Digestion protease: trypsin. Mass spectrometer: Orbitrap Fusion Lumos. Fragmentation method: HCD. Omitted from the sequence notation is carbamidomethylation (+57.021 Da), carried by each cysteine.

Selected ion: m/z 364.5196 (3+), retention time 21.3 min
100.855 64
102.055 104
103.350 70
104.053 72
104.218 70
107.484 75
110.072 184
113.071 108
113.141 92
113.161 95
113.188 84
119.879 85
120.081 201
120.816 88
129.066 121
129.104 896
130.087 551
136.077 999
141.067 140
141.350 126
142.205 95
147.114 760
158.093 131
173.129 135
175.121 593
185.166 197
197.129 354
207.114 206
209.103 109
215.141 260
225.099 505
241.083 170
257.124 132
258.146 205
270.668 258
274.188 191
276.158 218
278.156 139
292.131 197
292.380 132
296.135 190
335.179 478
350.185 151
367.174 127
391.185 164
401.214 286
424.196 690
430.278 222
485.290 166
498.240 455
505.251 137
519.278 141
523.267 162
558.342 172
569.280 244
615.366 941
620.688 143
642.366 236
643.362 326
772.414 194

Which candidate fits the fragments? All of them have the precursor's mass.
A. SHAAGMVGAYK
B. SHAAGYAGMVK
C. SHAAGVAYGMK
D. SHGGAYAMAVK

Answer: C
Counting the matched b and y ions gives 5 for A, 5 for B, 10 for C and 2 for D.

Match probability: 99%
Peak identities:
* 147.114 = y1
* 278.156 = y2
* 335.179 = y3
* 498.240 = y4
* 569.280 = y5
* 225.099 = b2
* 296.135 = b3
* 367.174 = b4
* 424.196 = b5
* 523.267 = b6
* 129.104 = y1-H2O
* 130.087 = y1-NH3
* 505.251 = b6-H2O
* 292.131 = internal AYG
* 104.053 = immonium M
* 110.072 = immonium H
* 136.077 = immonium Y